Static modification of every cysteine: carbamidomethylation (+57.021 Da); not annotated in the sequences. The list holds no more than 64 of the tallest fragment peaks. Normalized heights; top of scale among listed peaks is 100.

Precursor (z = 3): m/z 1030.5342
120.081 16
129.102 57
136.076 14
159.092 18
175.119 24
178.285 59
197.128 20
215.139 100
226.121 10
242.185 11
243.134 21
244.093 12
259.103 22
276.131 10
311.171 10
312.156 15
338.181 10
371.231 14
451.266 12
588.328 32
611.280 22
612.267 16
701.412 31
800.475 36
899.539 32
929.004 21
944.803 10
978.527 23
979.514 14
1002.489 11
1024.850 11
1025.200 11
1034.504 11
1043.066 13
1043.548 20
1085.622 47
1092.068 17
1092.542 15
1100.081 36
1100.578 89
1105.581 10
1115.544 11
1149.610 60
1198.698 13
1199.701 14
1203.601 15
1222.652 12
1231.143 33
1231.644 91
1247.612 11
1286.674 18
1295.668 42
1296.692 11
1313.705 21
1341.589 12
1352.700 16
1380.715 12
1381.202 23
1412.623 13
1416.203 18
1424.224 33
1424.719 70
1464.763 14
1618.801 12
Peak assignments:
* 136.076 = immonium Y
* 159.092 = immonium W
* 175.119 = y1
* 215.139 = a2
* 243.134 = b2
* 244.093 = internal NE
* 259.103 = internal SGN
* 312.156 = b3-H2O
* 338.181 = y2
* 451.266 = y3
* 588.328 = y4
* 611.280 = b6-H2O
* 612.267 = b6-NH3
* 701.412 = y5
* 800.475 = y6
* 899.539 = y7
* 929.004 = y15^2
* 978.527 = y16^2
* 1024.850 = parent-NH3^3
* 1043.066 = y17^2
* 1085.622 = y8
* 1100.081 = y18^2
* 1100.578 = y18^2 isotope
* 1149.610 = y19^2
* 1198.698 = y9
* 1199.701 = y9 isotope
* 1222.652 = y20-NH3^2
* 1231.143 = y20^2
* 1231.644 = y20^2 isotope
* 1286.674 = y21-NH3^2
* 1296.692 = y10-NH3
* 1380.715 = y23^2
* 1424.224 = y24^2
* 1424.719 = y24^2 isotope
Peptide: EISGNQYVNEVTNAEKDLWVVIHLYR 90%
Modifications: none
Molecular formula: C139H213N37O43
Backbone bonds with an ion: 17 of 25
Protein match: Phosducin-like protein 2 (Pdcl2, Q78Y63)
Protein positions: 94-119
Order not shown by the fragments: E1-I2, G4-Q6, T12-D17

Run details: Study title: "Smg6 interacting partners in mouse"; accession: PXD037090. This one is from Mus musculus. Sample details: material: chromatoid body from testis; genotype: control (Smg6 floxed, Ngn3-Cre negative); extract: DDX4 immunoprecipitation (chromatoid body isolation). The sample was digested using trypsin. Note that the data were acquired on LTQ Orbitrap Elite with HCD fragmentation.